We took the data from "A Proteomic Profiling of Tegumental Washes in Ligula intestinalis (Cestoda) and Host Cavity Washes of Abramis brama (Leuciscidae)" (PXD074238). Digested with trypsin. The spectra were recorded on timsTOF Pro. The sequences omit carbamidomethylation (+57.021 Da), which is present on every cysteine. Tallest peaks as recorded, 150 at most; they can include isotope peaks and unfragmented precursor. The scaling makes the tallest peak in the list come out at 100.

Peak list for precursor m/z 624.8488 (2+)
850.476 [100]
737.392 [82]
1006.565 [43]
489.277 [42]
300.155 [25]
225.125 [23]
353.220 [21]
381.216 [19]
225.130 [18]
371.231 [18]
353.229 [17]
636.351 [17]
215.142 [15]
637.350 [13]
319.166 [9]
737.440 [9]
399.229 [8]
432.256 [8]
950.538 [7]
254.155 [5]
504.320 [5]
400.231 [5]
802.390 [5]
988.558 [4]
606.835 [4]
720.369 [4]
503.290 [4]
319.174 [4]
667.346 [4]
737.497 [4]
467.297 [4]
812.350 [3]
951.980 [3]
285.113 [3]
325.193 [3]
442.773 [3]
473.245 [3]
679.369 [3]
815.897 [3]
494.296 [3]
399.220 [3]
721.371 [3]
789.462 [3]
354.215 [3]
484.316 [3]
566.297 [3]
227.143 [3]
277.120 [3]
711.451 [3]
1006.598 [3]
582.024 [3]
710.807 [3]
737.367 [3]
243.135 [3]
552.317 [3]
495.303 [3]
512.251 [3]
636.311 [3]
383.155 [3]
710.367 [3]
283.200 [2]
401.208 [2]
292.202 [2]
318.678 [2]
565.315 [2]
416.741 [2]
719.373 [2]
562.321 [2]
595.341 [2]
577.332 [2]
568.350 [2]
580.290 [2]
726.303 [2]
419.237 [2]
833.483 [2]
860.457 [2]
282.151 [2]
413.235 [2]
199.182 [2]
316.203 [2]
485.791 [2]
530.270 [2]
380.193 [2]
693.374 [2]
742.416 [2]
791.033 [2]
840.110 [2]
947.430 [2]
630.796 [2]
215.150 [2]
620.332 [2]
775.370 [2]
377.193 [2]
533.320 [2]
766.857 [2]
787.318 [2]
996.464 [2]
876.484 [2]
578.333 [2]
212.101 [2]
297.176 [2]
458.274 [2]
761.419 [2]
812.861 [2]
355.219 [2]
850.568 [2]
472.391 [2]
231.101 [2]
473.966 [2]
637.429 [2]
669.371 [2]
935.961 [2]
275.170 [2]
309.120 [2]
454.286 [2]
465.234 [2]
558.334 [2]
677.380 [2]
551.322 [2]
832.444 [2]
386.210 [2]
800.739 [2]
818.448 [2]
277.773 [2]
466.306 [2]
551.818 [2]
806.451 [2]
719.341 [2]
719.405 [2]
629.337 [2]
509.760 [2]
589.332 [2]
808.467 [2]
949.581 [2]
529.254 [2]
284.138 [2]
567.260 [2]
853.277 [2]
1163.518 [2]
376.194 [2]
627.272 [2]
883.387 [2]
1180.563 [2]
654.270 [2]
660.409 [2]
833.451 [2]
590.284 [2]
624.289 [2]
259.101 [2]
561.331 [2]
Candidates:
* ELGVLTFGIGSR: secure, 99%
Elemental formula: C56H93N15O17 | Share of listed intensity explained: 55% | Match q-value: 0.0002
Peak labels: y3 (319.174), y4 (432.256), y5 (489.277), y6 (636.351), y6^2 (318.678), y7 (737.392), y8 (850.476), y10 (1006.565), b2 (243.135), b3 (300.155), b4 (399.220), y7-NH3 (720.369), y8-H2O^2 (416.741), y10-H2O (988.558), y11-H2O^2 (551.322), b2-H2O (225.125), b4-H2O (381.216), b5-H2O (494.296), b6-H2O (595.341), b7-H2O (742.416), a2 (215.142), a4 (371.231), y6 iso1 (637.350), y7-NH3 iso1 (721.371)